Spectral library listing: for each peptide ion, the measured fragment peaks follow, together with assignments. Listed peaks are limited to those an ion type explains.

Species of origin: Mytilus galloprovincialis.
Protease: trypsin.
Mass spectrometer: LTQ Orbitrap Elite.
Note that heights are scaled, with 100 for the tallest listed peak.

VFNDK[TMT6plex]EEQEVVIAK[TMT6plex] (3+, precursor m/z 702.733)
120.0807  57% "F immonium";
219.1490  35% "a2";
230.1702  81% "tag ion";
376.2761  75% "y1";
447.3130  91% "y2";
560.3972  82% "y3";
659.4654  100% "y4";
716.3734  11% "int(NDK[TMT6plex]E)";
758.5323  24% "y5";
833.4703  12% "b5";
887.5792  16% "y6";
962.5090  16% "b6";
1091.5548  19% "b7";
1348.6448  17% "b9"
How sure: 99%

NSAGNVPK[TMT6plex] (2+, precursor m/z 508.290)
172.0715  3% "int(GN)";
202.0821  14% "b2";
230.1703  17% "tag ion";
243.1083  6% "int(AGN)";
255.1090  4% "b3-H2O";
256.0929  4% "b3-NH3";
273.1193  5% "b3";
330.1412  6% "b4";
376.2761  17% "y1";
473.3282  100% "y2";
572.3983  7% "y3";
743.4609  9% "y5"
How sure: 99%

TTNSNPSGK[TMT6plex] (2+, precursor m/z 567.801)
174.0871  2% "int(NS-CO)";
175.1077  7% "a2";
184.0716  2% "int(NS-H2O)";
185.0920  7% "b2-H2O";
202.0823  7% "int(NS)";
203.1027  8% "b2";
216.0979  3% "int(TN)";
230.1701  12% "tag ion";
299.1349  3% "b3-H2O";
316.1261  2% "int(NSN)";
317.1468  1% "b3";
376.2760  6% "y1";
386.1668  4% "b4-H2O";
404.1777  2% "b4";
433.2970  19% "y2";
520.3293  27% "y3";
599.3712  5% "y4-H2O";
617.3822  100% "y4";
714.3971  2% "y5-NH3";
731.4259  9% "y5";
818.4563  7% "y6";
932.5004  2% "y7"
How sure: 99%